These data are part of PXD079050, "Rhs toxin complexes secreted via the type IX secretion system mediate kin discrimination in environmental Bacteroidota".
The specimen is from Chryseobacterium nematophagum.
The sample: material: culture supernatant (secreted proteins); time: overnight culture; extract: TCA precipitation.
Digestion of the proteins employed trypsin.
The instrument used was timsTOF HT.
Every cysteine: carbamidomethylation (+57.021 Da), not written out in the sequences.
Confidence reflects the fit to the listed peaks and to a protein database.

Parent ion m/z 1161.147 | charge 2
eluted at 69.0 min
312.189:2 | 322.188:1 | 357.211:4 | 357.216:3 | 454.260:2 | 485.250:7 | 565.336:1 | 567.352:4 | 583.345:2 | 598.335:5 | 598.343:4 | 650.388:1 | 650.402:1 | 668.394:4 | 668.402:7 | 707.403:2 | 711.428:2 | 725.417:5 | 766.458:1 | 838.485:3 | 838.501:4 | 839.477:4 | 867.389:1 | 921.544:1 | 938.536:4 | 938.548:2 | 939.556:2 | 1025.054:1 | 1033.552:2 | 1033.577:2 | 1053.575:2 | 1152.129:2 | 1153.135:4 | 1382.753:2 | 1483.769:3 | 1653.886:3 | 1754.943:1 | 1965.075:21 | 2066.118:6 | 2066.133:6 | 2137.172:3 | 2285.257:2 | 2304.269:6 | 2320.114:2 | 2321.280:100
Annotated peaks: 322.188 = y2, 485.250 = y3, 598.335 = y4, 711.428 = y5, 839.477 = y6, 938.548 = y7, 1053.575 = y8, 1382.753 = y11, 1483.769 = y12, 1653.886 = y14, 1754.943 = y15, 1965.075 = y17, 2066.118 = y18, 1033.552 = y18++, 2137.172 = y19, 357.211 = b4, 454.260 = b5, 567.352 = b6, 668.394 = b7, 725.417 = b8, 838.501 = b9, 939.556 = b10, 1025.054 = y18-NH3++, 650.388 = b7-H2O, 707.403 = b8-H2O, 921.544 = b10-H2O, 1152.129 = p-H2O++, 2321.280 = p, 583.345 = int(PITGLT)
Best candidate: ALATPITGLTSLEDVQILYFR
Probability correct: 0.99
Formula: C107H173N25O32 | Share of listed intensity explained: 81% | Bonds covered: 16 of 20 | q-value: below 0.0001 | Observed mass: 2320.279 Da | Order taken from the database: A1-L2, S11-E13, F20-R21